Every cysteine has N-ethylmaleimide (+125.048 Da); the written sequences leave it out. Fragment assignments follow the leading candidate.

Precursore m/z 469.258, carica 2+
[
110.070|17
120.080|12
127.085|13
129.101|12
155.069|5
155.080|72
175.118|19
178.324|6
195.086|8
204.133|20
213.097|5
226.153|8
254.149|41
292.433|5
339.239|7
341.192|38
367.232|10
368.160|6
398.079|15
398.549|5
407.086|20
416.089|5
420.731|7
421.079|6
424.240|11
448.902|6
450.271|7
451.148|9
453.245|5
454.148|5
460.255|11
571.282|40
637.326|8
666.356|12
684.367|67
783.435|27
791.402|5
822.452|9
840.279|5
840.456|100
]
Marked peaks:
- 204.13: y2
- 341.19: y3
- 571.28: y5
- 684.37: y6
- 783.44: y7
- 840.46: y8
- 420.73: y8++
- 155.08: b2
- 254.15: b3
- 367.23: b4
- 791.40: b8
- 129.10: y1-H2O
- 666.36: y6-H2O
- 822.45: y8-H2O
- 450.27: b5-H2O
- 127.09: a2
- 226.15: a3
- 339.24: a4
- 460.26: p-H2O++
- 195.09: int HG
- 110.07: imm H
Best candidate: PGVLTEHGK
Confidence: firm, 99%
Modifications: none
Share of listed intensity explained: 77%
Bond coverage: 7 of 8
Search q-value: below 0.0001
Residues whose order the peaks leave open: T5-E6

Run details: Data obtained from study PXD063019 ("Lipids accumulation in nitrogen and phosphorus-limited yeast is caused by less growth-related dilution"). Species listed for the study: Yarrowia lipolytica and Rhodotorula toruloides. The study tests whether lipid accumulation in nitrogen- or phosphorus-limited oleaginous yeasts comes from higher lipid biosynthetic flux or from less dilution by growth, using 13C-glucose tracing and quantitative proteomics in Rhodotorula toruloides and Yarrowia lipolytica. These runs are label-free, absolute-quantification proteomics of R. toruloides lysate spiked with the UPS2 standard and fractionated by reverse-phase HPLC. The sample: strain: IFO0880; material: cells; method: label-free data-dependent acquisition, Orbitrap Fusion Lumos. The peptides result from digestion with trypsin. Tandem mass spectra were obtained by HCD.